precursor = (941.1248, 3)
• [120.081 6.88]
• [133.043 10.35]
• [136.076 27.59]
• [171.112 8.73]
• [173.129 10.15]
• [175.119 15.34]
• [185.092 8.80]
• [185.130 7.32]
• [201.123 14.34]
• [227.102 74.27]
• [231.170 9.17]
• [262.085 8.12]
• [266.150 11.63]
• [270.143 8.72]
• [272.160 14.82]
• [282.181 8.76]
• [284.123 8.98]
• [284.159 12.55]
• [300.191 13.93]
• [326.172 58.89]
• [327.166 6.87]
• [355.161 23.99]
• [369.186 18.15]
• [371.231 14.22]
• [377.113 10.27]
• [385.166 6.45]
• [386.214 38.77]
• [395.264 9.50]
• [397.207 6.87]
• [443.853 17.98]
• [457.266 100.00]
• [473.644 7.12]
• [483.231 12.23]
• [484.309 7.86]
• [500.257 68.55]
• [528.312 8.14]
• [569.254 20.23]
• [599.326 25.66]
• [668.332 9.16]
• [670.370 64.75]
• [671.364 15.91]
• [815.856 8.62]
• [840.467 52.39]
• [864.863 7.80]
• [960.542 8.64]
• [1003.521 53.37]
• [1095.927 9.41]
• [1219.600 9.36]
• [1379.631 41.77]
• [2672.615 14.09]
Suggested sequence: VTTVC(cam)TPGEAVDVIC(cam)TDYGIAVNPNR
Match probability: 0.90
Mods: carbamidomethylation on C5 and carbamidomethylation on C15
Elemental formula: C119H193N33O42S2
Theoretical neutral mass: 2820.3422 Da
Precursor mass error: +3.7 ppm
Source protein: Citrate lyase alpha chain (citF, A0AAE6IU37)
Precursor neutral mass: 2820.353 Da
Residues the ladder does not order: V1-T2, T3-I14, T16-D17, G19-I20, P24-N25
Labelled peaks:
133.043,C(cam) immonium
136.076,Y immonium
171.112,internal AV
173.129,a2
175.119,y1
185.130,internal IA
201.123,b2
262.085,internal C(cam)T
284.123,internal PGE
284.159,b3-H2O
355.161,internal PGEA
369.186,y3-NH3
377.113,internal C(cam)TD
386.214,y3
483.231,y4-NH3
500.257,y4
569.254,internal PGEAVD
599.326,y5
670.370,y6
840.467,y8
1003.521,y9
1219.600,y11
1379.631,y12

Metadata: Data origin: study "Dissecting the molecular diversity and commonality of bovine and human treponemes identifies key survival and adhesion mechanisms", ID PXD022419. The sample: material: cell pellet. Protein cleavage by trypsin. Data acquired on Q Exactive.